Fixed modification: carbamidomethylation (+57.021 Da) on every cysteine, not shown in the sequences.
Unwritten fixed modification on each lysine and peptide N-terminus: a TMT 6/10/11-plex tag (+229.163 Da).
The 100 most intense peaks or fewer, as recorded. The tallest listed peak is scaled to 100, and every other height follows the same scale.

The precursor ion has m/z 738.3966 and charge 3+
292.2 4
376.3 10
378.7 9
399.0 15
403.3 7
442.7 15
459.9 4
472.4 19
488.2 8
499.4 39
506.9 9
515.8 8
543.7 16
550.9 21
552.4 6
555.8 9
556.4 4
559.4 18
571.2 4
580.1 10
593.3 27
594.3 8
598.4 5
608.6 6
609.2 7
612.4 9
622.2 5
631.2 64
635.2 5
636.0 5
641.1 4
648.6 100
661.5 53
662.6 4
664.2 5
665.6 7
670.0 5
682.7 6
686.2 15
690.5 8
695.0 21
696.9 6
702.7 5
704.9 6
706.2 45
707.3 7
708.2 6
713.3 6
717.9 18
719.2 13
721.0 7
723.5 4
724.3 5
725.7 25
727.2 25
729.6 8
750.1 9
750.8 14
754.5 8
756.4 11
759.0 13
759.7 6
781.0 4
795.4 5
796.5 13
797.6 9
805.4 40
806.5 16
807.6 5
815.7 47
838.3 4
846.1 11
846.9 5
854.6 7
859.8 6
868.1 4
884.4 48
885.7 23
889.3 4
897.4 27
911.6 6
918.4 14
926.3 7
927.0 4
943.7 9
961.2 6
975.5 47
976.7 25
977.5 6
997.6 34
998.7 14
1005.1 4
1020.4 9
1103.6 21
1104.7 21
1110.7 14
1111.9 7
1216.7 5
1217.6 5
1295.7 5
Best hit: SYLYQILQGIVFCHSR, probability 0.99
Molecular formula: C99[13C]4H158N25[15N]O26S; Bond coverage: 12 of 15; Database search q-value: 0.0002; Organism: Homo sapiens; Measured neutral mass: 2212.168 Da; Residues the ladder does not order: S1-L3, H14-S15
Peak annotations: 399.0 is y3, 488.2 is y8(2+), 499.4 is b6(2+), 552.4 is y9(2+), 559.4 is y4, 593.3 is b3, 594.3 is b3 iso1, 648.6 is b9(2+), 665.6 is y11(2+), 706.2 is y5, 707.3 is y5 iso1, 729.6 is y12(2+), 754.5 is b11(2+), 756.4 is b4, 805.4 is y6, 806.5 is y6 iso1, 884.4 is b5, 918.4 is y7, 975.5 is y8, 997.6 is b6, 998.7 is b6 iso1, 1020.4 is b15(2+), 1103.6 is y9, 1110.7 is b7, 1111.9 is b7 iso1, 1216.7 is y10, 1217.6 is y10 iso1, 1295.7 is b9

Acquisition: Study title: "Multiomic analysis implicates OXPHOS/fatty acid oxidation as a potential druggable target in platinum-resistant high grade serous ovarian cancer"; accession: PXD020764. The sample under study is from Homo sapiens. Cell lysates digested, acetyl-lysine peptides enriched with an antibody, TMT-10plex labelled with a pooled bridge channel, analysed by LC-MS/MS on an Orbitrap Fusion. The sample: material: cells; health: high grade serous ovarian cancer; extract: acetyl-lysine peptide enrichment (acetylome); multiplexed conditions: cell line pairs (platinum-sensitive and resistant), carboplatin 8 h, 24 h or vehicle, plus bridge channel. Enzyme: trypsin. For these measurements the instrument was Orbitrap Fusion and fragmentation was done by CID. Fragment masses are of low resolution, good to about 0.5 m/z.